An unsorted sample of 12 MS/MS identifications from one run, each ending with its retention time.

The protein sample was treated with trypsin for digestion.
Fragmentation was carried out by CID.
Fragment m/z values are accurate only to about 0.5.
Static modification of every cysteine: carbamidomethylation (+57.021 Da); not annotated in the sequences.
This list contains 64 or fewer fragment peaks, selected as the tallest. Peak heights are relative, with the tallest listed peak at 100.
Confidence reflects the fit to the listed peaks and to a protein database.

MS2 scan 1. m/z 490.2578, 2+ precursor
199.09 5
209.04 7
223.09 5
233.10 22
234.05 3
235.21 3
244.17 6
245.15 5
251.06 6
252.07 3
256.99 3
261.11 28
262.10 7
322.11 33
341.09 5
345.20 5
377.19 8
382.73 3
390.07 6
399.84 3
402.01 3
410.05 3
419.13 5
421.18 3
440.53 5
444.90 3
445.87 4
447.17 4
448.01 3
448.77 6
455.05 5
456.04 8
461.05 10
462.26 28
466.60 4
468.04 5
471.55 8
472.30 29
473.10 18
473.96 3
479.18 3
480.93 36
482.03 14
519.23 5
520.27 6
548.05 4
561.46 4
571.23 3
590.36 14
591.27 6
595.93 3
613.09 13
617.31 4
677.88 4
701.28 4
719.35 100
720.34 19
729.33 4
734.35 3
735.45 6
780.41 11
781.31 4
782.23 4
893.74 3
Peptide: FIEASSTPK (confident)
Fragment ions: 233.10 = a2; 244.17 = y2; 261.11 = b2; 345.20 = y3; 480.93 = prec-H2O^2+; 519.23 = y5; 520.27 = a5; 590.36 = y6; 591.27 = y6 isotope; 617.31 = b6-H2O; 701.28 = y7-H2O; 719.35 = y7; 720.34 = y7 isotope
RT: 24.4 min

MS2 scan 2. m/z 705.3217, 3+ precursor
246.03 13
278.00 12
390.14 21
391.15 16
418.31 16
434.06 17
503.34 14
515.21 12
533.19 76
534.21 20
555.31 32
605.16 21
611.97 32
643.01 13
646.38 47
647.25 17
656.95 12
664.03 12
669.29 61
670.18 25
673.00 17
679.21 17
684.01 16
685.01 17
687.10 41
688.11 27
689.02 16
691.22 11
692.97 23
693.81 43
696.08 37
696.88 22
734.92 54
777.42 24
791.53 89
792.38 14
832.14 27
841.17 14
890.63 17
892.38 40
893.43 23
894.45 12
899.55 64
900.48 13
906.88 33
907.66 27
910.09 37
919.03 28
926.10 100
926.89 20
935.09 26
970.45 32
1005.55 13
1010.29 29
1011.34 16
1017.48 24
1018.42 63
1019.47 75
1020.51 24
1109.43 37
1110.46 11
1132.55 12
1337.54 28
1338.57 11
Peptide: NYGVTCDAEVLDMLDTAAR (confident)
Fragment ions: 246.03 = y2; 278.00 = b2; 418.31 = y4; 434.06 = b4; 503.34 = y9^2+; 515.21 = y5-H2O; 533.19 = y5; 534.21 = y5 isotope; 555.31 = b10^2+; 611.97 = b11^2+; 646.38 = y6; 647.25 = y6 isotope; 669.29 = b12^2+; 734.92 = b13^2+; 777.42 = y7; 791.53 = b14^2+; 841.17 = y15^2+; 890.63 = y16^2+ or b16-H2O^2+; 892.38 = y8; 893.43 = y8 isotope; 899.55 = b16^2+; 919.03 = y17^2+; 926.10 = b17-H2O^2+; 935.09 = b17^2+; 970.45 = b18^2+; 1005.55 = y9; 1010.29 = b9; 1011.34 = b9 isotope; 1109.43 = b10; 1110.46 = b10 isotope; 1337.54 = b12; 1338.57 = b12 isotope
RT: 76.9 min

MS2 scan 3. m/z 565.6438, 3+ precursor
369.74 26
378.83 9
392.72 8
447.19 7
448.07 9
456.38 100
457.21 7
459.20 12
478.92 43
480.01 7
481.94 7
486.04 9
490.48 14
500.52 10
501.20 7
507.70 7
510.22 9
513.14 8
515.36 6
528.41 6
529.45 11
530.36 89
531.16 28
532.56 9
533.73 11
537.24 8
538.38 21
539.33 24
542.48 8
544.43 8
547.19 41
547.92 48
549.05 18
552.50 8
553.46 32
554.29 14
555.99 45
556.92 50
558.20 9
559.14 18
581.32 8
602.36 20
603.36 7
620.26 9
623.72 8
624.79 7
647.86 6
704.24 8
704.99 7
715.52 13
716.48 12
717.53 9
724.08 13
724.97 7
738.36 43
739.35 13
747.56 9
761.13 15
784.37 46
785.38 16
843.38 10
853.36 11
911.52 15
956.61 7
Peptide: SNSASHSIPVLSNLLR (confident)
Fragment ions: 392.72 = b8^2+; 447.19 = b5; 456.38 = y8^2+; 481.94 = b10-H2O^2+; 513.14 = y9^2+; 515.36 = y4; 547.19 = b11^2+; 602.36 = y5; 603.36 = y5 isotope; 647.86 = b13^2+; 704.24 = y13^2+ or b14^2+; 715.52 = y6; 747.56 = y14^2+; 761.13 = b15^2+; 784.37 = b8; 785.38 = b8 isotope; 911.52 = y8
RT: 59.6 min

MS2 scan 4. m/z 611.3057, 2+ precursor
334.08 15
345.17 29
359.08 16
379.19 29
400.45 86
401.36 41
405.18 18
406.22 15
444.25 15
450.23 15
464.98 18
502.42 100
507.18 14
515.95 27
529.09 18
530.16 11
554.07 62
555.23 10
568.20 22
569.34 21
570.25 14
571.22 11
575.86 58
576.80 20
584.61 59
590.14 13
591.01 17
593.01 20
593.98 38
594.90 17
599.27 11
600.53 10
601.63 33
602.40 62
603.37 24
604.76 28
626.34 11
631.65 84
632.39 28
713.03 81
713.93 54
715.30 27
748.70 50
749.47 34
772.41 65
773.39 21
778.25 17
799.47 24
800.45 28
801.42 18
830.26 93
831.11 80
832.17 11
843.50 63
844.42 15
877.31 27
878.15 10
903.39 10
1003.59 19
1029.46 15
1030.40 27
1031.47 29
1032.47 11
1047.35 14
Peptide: AFCAGGDVVGLR (confident)
Fragment ions: 345.17 = y3; 379.19 = b3; 444.25 = y4; 450.23 = b4; 502.42 = y10^2+; 507.18 = b5; 575.86 = y11^2+; 602.40 = prec-H2O^2+; 715.30 = y7; 772.41 = y8; 773.39 = y8 isotope; 778.25 = b8; 843.50 = y9; 844.42 = y9 isotope; 877.31 = b9; 878.15 = b9 isotope; 1003.59 = y10; 1029.46 = b11-H2O
RT: 47.0 min

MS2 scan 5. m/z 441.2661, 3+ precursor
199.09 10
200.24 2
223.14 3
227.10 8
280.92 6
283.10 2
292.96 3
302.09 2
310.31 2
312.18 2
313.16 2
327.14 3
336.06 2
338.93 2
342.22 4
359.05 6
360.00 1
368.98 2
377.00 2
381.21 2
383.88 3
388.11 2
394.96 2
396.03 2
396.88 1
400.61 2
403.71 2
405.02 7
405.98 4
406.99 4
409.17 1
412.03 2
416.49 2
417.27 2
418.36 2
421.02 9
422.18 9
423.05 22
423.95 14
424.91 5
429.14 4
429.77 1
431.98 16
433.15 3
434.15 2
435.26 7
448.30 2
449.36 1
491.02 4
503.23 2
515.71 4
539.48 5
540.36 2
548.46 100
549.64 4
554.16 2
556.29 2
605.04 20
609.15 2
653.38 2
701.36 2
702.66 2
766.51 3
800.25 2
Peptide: LLDTLLDLIHR (confident)
Fragment ions: 199.09 = a2; 227.10 = b2; 327.14 = y5^2+; 342.22 = b3; 491.02 = y8^2+; 548.46 = y9^2+; 605.04 = y10^2+
RT: 77.1 min

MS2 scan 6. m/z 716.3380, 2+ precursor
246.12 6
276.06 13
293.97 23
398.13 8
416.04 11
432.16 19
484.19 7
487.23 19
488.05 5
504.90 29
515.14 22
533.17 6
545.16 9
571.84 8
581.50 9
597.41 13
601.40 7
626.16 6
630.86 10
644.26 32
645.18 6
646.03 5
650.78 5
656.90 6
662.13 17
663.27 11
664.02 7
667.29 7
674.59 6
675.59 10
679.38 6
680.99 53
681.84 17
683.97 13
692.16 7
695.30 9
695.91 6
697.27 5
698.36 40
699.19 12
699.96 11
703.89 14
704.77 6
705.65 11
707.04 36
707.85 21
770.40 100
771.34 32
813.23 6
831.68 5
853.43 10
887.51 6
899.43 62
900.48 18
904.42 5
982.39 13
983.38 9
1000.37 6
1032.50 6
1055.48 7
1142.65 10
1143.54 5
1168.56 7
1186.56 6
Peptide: ECSGVEPQLWAR (confident)
Fragment ions: 246.12 = y2; 416.04 = b4-H2O; 432.16 = y3; 515.14 = b5-H2O; 533.17 = b5; 545.16 = y4; 571.84 = y10^2+; 644.26 = b6-H2O; 645.18 = b6-H2O isotope; 662.13 = b6; 707.04 = prec-H2O^2+; 770.40 = y6; 771.34 = y6 isotope; 899.43 = y7; 900.48 = y7 isotope; 982.39 = b9-H2O; 1000.37 = b9; 1055.48 = y9; 1142.65 = y10; 1143.54 = y10 isotope; 1168.56 = b10-H2O; 1186.56 = b10
RT: 49.2 min

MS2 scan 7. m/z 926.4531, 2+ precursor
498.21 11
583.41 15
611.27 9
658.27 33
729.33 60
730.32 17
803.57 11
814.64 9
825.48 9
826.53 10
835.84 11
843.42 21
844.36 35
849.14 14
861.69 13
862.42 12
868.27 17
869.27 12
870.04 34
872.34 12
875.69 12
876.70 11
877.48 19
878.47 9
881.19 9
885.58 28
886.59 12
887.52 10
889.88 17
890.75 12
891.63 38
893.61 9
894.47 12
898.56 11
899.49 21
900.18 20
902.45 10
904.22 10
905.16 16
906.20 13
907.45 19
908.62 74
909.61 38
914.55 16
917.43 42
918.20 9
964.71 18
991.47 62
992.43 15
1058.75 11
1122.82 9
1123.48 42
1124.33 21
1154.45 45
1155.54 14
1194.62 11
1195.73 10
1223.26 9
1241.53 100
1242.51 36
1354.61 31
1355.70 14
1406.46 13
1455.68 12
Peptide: LPDATLSYFDAPDGELK (confident)
Fragment ions: 498.21 = b5; 611.27 = b6; 658.27 = y6; 729.33 = y7; 730.32 = y7 isotope; 843.42 = b8-H2O; 844.36 = y8; 870.04 = y16^2+; 917.43 = prec-H2O^2+; 991.47 = y9; 992.43 = y9 isotope; 1123.48 = b10; 1124.33 = b10 isotope; 1154.45 = y10; 1155.54 = y10 isotope; 1194.62 = b11; 1195.73 = b11 isotope; 1241.53 = y11; 1242.51 = y11 isotope; 1354.61 = y12; 1355.70 = y12 isotope; 1455.68 = y13
RT: 69.1 min

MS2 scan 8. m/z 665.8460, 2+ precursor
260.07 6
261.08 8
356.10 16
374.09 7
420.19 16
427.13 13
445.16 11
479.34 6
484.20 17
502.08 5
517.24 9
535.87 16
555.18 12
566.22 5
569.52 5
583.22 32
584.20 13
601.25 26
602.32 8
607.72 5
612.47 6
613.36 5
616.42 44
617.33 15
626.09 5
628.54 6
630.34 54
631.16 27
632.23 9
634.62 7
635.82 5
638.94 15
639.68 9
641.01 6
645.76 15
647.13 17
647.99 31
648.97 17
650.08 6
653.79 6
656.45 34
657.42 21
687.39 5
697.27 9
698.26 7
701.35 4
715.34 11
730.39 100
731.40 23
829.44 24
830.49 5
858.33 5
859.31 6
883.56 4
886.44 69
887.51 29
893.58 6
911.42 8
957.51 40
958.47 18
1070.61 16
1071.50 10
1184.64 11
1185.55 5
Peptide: EMLAGVNPVCIK (confident)
Fragment ions: 260.07 = y2; 261.08 = b2; 356.10 = b3-H2O; 374.09 = b3; 420.19 = y3; 427.13 = b4-H2O; 445.16 = b4; 479.34 = y9^2+; 484.20 = b5-H2O; 502.08 = b5; 535.87 = y10^2+; 583.22 = b6-H2O; 584.20 = b6-H2O isotope; 601.25 = b6; 602.32 = b6 isotope; 616.42 = y5; 617.33 = y5 isotope; 656.45 = prec-H2O^2+; 687.39 = a7; 697.27 = b7-H2O; 715.34 = b7; 730.39 = y6; 731.40 = y6 isotope; 829.44 = y7; 830.49 = y7 isotope; 886.44 = y8; 887.51 = y8 isotope; 893.58 = b9-H2O; 911.42 = b9; 957.51 = y9; 958.47 = y9 isotope; 1070.61 = y10; 1071.50 = b10; 1184.64 = b11 or y11-NH3
RT: 53.4 min

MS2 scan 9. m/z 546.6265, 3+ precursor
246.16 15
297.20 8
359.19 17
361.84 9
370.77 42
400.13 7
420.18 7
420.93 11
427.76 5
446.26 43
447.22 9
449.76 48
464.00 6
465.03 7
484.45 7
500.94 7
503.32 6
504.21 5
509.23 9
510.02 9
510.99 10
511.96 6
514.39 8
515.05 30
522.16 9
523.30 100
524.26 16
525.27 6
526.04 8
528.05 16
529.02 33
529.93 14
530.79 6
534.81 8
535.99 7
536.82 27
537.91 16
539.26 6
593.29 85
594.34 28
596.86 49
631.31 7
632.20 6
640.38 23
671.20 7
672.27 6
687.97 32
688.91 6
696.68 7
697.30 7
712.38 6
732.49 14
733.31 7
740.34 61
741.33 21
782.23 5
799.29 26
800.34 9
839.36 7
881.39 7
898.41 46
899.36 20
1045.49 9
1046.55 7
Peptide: TNLNVEQVFFSIAR (confident)
Fragment ions: 246.16 = y2; 297.20 = y5^2+; 359.19 = y3; 370.77 = y6^2+; 400.13 = b7^2+; 420.18 = y7^2+; 446.26 = y4; 447.22 = y4 isotope; 449.76 = b8^2+; 484.45 = y8^2+; 514.39 = b9-H2O^2+; 523.30 = b9^2+; 593.29 = y5; 594.34 = y5 isotope; 596.86 = b10^2+; 631.31 = b11-H2O^2+; 640.38 = b11^2+; 671.20 = b6; 687.97 = b12-H2O^2+; 732.49 = b13^2+; 740.34 = y6; 741.33 = y6 isotope; 799.29 = b7; 800.34 = b7 isotope; 839.36 = y7; 881.39 = b8-NH3; 898.41 = b8; 899.36 = b8 isotope; 1045.49 = b9; 1046.55 = b9 isotope
RT: 81.4 min

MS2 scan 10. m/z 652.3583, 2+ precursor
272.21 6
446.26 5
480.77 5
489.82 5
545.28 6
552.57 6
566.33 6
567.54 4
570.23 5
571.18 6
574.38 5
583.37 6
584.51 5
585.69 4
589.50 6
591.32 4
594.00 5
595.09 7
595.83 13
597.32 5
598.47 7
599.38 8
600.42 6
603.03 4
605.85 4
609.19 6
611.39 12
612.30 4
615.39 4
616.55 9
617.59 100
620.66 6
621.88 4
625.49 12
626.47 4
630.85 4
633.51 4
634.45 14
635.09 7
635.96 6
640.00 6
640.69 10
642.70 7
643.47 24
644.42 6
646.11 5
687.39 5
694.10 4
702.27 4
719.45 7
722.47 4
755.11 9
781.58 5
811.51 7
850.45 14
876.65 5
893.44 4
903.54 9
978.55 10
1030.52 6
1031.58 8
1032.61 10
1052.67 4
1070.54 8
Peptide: ATVESEIQVLSK (confident)
Fragment ions: 272.21 = b3; 446.26 = y4; 574.38 = y5; 599.38 = b6-H2O; 643.47 = prec-H2O^2+; 687.39 = y6; 903.54 = y8; 1032.61 = y9; 1052.67 = b10-H2O; 1070.54 = b10
RT: 52.2 min

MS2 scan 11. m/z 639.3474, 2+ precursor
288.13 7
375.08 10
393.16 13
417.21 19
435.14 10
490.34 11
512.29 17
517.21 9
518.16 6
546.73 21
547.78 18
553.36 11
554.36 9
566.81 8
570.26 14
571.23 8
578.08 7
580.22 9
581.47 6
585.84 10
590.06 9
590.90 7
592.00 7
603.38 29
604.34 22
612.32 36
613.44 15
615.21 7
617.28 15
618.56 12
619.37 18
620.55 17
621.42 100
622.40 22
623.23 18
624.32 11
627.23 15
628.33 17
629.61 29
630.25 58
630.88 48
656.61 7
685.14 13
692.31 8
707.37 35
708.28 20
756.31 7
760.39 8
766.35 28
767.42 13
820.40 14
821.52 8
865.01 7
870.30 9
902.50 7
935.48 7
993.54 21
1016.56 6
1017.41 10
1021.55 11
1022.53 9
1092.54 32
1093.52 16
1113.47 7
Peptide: AIASNIDANFLK at M+1 (probable); GQVNLFETTIR (unlikely)
The evidence is split between these peptides.
Fragment ions, assuming the first: 553.36 = b6-NH3; 570.26 = b6; 603.38 = y11^2+; 630.25 = prec-H2O^2+; 707.37 = y6; 708.28 = y6 isotope; 756.31 = b8; 820.40 = y7; 821.52 = y7 isotope; 870.30 = b9; 1017.41 = b10; 1021.55 = y9; 1022.53 = y9 isotope; 1092.54 = y10; 1093.52 = y10 isotope; 1113.47 = b11-NH3
RT: 54.6 min

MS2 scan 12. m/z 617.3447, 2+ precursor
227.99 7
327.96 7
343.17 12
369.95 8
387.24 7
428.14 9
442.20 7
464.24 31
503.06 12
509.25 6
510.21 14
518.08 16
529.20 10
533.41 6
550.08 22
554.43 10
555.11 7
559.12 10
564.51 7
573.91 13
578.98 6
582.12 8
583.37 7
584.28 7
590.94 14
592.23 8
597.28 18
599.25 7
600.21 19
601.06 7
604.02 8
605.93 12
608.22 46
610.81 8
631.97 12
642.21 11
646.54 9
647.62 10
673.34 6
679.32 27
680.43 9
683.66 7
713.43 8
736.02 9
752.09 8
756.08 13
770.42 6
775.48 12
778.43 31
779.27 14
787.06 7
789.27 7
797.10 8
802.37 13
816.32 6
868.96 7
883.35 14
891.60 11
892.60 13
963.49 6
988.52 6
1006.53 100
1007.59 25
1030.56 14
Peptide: VQDIVSQIFGK (confident)
Fragment ions: 227.99 = b2; 343.17 = b3; 428.14 = a4; 464.24 = y4; 592.23 = y5; 608.22 = prec-H2O^2+; 642.21 = b6; 679.32 = y6; 680.43 = y6 isotope; 770.42 = b7; 778.43 = y7; 779.27 = y7 isotope; 883.35 = b8; 891.60 = y8; 988.52 = y9-H2O; 1006.53 = y9; 1007.59 = y9 isotope; 1030.56 = b9
RT: 67.7 min